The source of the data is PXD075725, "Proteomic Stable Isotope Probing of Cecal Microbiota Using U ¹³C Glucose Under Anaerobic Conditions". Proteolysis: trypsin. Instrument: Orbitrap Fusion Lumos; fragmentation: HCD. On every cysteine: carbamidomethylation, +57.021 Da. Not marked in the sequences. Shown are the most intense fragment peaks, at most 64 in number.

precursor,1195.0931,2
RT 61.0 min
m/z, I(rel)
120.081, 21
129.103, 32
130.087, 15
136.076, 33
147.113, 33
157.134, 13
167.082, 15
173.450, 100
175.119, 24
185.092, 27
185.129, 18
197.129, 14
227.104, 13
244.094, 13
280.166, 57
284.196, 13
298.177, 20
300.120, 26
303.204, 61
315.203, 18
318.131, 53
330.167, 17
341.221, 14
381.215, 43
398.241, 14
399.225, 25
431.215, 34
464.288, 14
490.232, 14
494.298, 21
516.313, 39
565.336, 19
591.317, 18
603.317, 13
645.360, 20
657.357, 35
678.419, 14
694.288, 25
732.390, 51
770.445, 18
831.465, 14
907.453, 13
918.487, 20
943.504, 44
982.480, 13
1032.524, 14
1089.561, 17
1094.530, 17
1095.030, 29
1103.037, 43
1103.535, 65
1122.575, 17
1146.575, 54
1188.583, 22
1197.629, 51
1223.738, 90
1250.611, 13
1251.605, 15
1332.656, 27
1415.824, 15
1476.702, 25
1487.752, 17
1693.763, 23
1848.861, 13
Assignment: LAPSLTLGCGSWGGNSVSENVGVK, 99%
Error: -1.1 ppm; Matched intensity: 45%; Bond coverage: 14 of 23; Measured neutral mass: 2388.172 Da; Residues whose order the peaks leave open: L1-A2, P3-L7, G8-C9, G10-S11, N20-V21, G22-V23
Peak identities: y1-H2O (129.103), y1-NH3 (130.087), y1 (147.113), a2 (157.134), b2 (185.129), internal PSL-H2O (280.166), internal PSL (298.177), y3 (303.204), internal PSLT (399.225), b5-H2O (464.288), y5 (516.313), b6-H2O (565.336), y6 (645.360), b7-H2O (678.419), y7 (732.390), y8 (831.465), y9 (918.487), y10 (1032.524), y11 (1089.561), y22-NH3(2+) (1094.530), y22-NH3(2+)+i (1095.030), y22(2+) (1103.037), y22(2+)+i (1103.535), y12 (1146.575), y13 (1332.656), y15 (1476.702), y17 (1693.763)